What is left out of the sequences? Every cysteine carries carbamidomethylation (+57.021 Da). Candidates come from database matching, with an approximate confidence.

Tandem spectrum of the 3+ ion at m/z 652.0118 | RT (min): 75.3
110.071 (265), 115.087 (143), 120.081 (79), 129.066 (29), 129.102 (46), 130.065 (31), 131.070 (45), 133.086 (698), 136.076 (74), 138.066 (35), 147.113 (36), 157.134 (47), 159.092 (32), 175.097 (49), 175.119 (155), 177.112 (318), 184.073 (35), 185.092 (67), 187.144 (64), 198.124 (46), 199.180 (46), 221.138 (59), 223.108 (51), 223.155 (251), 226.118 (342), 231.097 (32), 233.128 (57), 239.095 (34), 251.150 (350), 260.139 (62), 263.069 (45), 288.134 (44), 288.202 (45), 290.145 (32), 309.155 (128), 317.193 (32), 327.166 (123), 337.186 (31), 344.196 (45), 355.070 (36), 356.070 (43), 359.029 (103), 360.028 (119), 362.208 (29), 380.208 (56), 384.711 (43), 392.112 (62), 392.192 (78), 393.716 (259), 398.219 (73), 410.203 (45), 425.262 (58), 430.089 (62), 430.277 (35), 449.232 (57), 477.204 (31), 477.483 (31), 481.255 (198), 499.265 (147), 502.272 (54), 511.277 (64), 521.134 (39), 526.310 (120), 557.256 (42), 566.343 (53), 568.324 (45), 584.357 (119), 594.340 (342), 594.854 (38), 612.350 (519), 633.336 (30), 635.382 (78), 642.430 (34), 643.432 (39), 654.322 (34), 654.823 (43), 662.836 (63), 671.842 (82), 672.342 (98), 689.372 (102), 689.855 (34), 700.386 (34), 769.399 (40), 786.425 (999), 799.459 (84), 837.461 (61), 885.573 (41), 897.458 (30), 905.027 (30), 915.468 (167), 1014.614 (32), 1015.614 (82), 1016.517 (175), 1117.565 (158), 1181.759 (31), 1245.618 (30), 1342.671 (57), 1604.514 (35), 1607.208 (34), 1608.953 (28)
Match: HLFTIPQTTEPYTHLR [near certain, 99%]
Modified residues: none
Elemental formula: C90H136N24O25
Precursor error: +1.4 ppm
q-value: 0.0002
Protein match: Allantoicase (A0A0F7SUX7)
Taxon: Phaffia rhodozyma
Precursor neutral mass: 1953.014 Da
Order not shown by the fragments: H1-L2
Annotation:
m/z 110.071: Imm-H
m/z 120.081: Imm-F
m/z 136.076: Imm-Y
m/z 175.119: y1
m/z 198.124: int PQ-CO
m/z 223.155: a2
m/z 226.118: int PQ
m/z 231.097: int TE
m/z 251.150: b2
m/z 288.202: y2
m/z 309.155: int PQT-H2O
m/z 327.166: int PQT
m/z 344.196: int LFT-H2O
m/z 362.208: int LFT
m/z 380.208: b3-H2O
m/z 384.711: y6-H2O++
m/z 393.716: y6++
m/z 398.219: b3
m/z 425.262: y3
m/z 449.232: y7-H2O++
m/z 481.255: b4-H2O
m/z 499.265: b4
m/z 511.277: b9-H2O++
m/z 526.310: y4
m/z 557.256: int PQTTE
m/z 584.357: a5
m/z 594.340: b5-H2O
m/z 612.350: b5
m/z 633.336: b11++
m/z 662.836: y11-H2O++
m/z 671.842: y11++
m/z 672.342: y5-NH3
m/z 689.372: y5
m/z 769.399: y6-NH3
m/z 786.425: y6
m/z 837.461: b7
m/z 897.458: y7-H2O
m/z 915.468: y7
m/z 1016.517: y8
m/z 1117.565: y9
m/z 1245.618: y10
m/z 1342.671: y11

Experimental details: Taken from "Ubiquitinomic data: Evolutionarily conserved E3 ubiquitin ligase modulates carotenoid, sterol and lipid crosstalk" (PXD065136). Sample from Phaffia rhodozyma. The sample: strain: CBS 6938; genotype: wild type; material: cells; time: 12 h culture; extract: K-ε-GG ubiquitin remnant peptide enrichment. Proteolysis: trypsin. Fragment spectra were generated by HCD and measured on Q Exactive HF-X.